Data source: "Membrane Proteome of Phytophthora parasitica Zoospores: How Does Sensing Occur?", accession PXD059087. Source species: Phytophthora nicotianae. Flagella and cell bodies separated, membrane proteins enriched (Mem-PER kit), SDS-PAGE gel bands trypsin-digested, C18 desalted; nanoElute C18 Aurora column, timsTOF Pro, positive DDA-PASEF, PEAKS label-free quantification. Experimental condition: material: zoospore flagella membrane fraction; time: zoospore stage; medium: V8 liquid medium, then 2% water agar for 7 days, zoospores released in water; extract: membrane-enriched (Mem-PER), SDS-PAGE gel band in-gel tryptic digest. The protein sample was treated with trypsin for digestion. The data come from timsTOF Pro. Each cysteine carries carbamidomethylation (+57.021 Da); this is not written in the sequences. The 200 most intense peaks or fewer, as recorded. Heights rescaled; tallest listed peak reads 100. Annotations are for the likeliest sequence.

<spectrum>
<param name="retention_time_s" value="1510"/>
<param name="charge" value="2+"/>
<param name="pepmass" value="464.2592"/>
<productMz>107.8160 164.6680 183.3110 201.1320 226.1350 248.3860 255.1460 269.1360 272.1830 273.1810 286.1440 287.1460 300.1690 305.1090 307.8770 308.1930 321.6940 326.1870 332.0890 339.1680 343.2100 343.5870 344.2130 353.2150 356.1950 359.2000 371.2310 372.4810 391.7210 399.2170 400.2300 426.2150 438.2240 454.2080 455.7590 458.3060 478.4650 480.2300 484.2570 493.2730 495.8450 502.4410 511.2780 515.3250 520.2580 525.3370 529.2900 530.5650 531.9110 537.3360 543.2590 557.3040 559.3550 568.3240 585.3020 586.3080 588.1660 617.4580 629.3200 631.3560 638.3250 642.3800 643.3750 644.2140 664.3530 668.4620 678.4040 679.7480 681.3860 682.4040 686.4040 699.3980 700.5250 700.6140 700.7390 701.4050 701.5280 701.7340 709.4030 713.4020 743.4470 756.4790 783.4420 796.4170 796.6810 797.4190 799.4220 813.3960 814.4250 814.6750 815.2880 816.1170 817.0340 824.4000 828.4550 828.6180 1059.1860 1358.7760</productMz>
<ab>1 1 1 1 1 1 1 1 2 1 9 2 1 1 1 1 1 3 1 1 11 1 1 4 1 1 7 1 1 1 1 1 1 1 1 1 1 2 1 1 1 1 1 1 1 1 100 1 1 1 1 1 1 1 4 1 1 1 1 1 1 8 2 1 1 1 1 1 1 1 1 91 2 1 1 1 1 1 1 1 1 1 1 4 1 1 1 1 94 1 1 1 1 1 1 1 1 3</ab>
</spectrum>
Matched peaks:
ion	m/z
y3	343.2100
y4	529.2900
y5	642.3800
y5++	321.6940
y6	699.3980
y7	814.4250
b3	286.1440
b4	399.2170
b5	585.3020
y2-NH3	255.1460
y3-NH3	326.1870
y4-H2O	511.2780
y7-H2O	796.4170
b6-H2O	638.3250
a4	371.2310
b3 isotope	287.1460
y3 isotope	344.2130
b5 isotope	586.3080
y7-H2O isotope	797.4190
Interpretation: LDGIWAPR
Assignment confidence: very strong, 99%
Mods: none | Elemental formula: C43H66N12O11 | Monoisotopic mass: 926.4974 Da | Mass error: +6.9 ppm | Share of listed intensity explained: 85% | Species: Phytophthora nicotianae | Stretches of unproven order: A6-R8